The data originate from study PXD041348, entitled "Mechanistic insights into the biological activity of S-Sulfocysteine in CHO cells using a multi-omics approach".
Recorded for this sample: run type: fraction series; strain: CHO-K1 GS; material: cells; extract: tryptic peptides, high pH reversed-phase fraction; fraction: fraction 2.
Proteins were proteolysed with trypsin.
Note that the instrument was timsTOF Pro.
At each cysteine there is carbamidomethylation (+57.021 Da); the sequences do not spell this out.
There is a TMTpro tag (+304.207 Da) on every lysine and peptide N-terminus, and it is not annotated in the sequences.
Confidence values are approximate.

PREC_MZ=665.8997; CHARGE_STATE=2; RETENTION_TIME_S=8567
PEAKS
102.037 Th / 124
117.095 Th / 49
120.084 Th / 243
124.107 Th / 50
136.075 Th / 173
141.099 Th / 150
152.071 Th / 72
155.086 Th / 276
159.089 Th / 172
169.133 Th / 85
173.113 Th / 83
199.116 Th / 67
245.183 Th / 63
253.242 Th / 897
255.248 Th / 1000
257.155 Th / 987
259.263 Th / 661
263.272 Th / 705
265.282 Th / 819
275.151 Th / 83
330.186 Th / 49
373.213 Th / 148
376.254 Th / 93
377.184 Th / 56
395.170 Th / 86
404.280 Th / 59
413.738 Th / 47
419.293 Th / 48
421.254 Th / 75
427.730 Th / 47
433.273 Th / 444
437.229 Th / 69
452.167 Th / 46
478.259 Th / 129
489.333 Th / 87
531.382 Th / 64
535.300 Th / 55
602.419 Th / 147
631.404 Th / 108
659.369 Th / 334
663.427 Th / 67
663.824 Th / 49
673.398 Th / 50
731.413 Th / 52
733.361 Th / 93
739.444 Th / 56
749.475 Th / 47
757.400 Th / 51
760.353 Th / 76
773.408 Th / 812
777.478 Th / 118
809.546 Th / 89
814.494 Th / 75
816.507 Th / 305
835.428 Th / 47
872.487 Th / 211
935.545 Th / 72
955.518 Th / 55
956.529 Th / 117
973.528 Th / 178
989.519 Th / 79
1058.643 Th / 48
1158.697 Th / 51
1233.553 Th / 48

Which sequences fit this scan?
QPENVTLLL (confidence 0.99)

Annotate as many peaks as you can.
ion	m/z
y2	245.18
b1	433.27
b3	659.37
b4	773.41
b5	872.49
b6-H2O	955.52
b6	973.53

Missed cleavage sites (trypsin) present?
Zero missed sites.

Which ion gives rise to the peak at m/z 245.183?
The signal at m/z 245.183 is annotated y2: the last 2 residues (LL), charge 1+.